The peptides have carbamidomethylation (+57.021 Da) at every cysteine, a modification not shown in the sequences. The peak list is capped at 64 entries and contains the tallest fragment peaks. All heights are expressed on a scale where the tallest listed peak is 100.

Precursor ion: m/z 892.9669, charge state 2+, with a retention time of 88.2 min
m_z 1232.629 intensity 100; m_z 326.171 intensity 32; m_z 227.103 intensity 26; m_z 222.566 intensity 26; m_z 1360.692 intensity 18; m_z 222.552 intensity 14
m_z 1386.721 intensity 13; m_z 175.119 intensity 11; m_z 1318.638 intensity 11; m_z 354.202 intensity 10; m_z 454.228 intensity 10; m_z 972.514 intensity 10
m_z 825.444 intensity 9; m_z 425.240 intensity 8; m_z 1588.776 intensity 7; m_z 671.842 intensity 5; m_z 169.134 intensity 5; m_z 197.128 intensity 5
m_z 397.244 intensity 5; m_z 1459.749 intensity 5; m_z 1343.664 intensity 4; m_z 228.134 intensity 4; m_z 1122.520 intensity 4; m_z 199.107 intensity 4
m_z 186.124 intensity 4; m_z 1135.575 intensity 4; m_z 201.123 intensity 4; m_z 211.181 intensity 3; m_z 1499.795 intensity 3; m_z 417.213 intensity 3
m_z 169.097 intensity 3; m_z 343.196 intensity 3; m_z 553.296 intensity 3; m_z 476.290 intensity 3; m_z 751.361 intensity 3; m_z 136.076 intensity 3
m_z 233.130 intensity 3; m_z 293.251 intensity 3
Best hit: VPEVQPYFSSSLYIR, probability 99%
Mods: none
Theoretical neutral mass: 1783.9145 Da
Mass error: +2.7 ppm
Cleavages seen: 8 of 14
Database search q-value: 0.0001
Species: Cajanus cajan
Stretches of unproven order: V1-P2, S9-I14
Peak identities: 1232.629 (y10); 326.171 (b3); 227.103 (PE internal); 1360.692 (y11); 175.119 (y1); 454.228 (PEVQ internal); 972.514 (y8); 825.444 (y7); 425.240 (b4); 671.842 (y11-H2O++); 169.134 (a2); 197.128 (b2); 397.244 (a4); 1459.749 (y12); 1343.664 (y11-NH3); 228.134 (VQ internal); 199.107 (PE-CO internal); 1135.575 (y9); 201.123 (SL internal); 553.296 (b5); 136.076 (imm(Y))

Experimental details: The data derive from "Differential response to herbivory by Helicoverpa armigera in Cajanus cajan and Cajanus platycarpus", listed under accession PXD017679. The sample originates from Cajanus cajan. Experimental condition: material: leaf. Proteolytic enzyme: trypsin. The mass spectrometer used for acquisition was Q Exactive HF.